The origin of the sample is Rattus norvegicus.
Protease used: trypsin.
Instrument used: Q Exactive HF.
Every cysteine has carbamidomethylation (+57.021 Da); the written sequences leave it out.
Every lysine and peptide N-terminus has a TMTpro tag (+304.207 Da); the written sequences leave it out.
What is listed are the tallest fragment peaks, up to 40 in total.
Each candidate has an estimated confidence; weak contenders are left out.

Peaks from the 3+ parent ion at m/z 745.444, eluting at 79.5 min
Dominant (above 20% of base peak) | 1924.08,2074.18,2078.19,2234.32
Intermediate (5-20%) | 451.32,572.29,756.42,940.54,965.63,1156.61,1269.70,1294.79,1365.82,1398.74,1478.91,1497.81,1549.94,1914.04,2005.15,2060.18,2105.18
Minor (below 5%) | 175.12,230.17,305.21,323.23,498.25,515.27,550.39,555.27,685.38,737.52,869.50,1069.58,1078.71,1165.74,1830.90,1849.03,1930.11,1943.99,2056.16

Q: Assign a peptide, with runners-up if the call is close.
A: KVELSEALALGPGWR
ID confidence: high

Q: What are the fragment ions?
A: 175.12 [y1]; 305.21 [whole tag]; 498.25 [y4-NH3]; 515.27 [y4]; 555.27 [y5-NH3]; 572.29 [y5]; 685.38 [y6]; 737.52 [b1]; 756.42 [y7]; 869.50 [y8]; 940.54 [y9]; 965.63 [b3]; 1069.58 [y10]; 1078.71 [b4]; 1156.61 [y11]; 1165.74 [b5]; 1269.70 [y12]; 1294.79 [b6]; 1365.82 [b7]; 1398.74 [y13]; 1478.91 [b8]; 1497.81 [y14]; 1549.94 [b9]; 2234.32 [precursor]

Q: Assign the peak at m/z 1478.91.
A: The peak at m/z 1478.91 comes from b8, that is, the first 8 residues (KVELSEAL), charge 1+.